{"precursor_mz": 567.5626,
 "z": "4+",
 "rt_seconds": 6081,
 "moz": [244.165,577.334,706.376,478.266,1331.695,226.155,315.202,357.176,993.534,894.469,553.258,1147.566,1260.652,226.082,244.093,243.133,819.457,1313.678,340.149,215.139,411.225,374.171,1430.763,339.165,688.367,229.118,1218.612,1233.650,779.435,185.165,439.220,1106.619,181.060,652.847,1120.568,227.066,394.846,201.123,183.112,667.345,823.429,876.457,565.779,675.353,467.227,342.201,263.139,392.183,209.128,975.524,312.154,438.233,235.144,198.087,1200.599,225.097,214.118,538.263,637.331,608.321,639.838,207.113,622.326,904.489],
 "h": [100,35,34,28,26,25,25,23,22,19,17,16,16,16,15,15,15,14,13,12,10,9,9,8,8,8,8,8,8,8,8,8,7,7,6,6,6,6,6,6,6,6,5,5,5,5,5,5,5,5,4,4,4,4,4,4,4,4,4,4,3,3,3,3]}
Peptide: QDLVDKIHSELAVLEVYAPK
Assignment confidence: near certain, 99%
Modified residues: none | Elemental formula: C103H167N25O32 | Theoretical neutral mass: 2266.2209 Da | Mass error: +0.2 ppm | Share of listed intensity explained: 72% | Cleavages seen: 10 of 19 | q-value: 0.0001 | Observed mass: 2266.221 Da | Stretches of unproven order: Q1-D2, V4-L11, P19-K20
Fragment ions: y2 (244.165); y5 (577.334); y6 (706.376); y4 (478.266); b12-H2O (1331.695); y2-H2O (226.155); y3 (315.202); b3 (357.176); b5-H2O (553.258); b10-H2O (1147.566); b11-H2O (1260.652); b2-H2O (226.082); b2 (244.093); int(EL) (243.133); y7 (819.457); b3-NH3 (340.149); int(EL-CO) (215.139); int(EVY-H2O) (374.171); b13-H2O (1430.763); b3-H2O (339.165); y6-H2O (688.367); int(DL) (229.118); b4-NH3 (439.220); b2-NH3 (227.066); int(DL-CO) (201.123); b12²⁺ (675.353); int(IHSE) (467.227); int(VLE) (342.201); int(VY) (263.139); int(EVY) (392.183); b4-H2O (438.233); int(VY-CO) (235.144); int(HS) (225.097); b11²⁺ (639.838)

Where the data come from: Species sampled: Priestia megaterium NBRC 15308 = ATCC 14581. Experimental condition: strain: NBRC 15308 (ATCC 14581). The sample was digested using trypsin. The measurements were made on Q Exactive.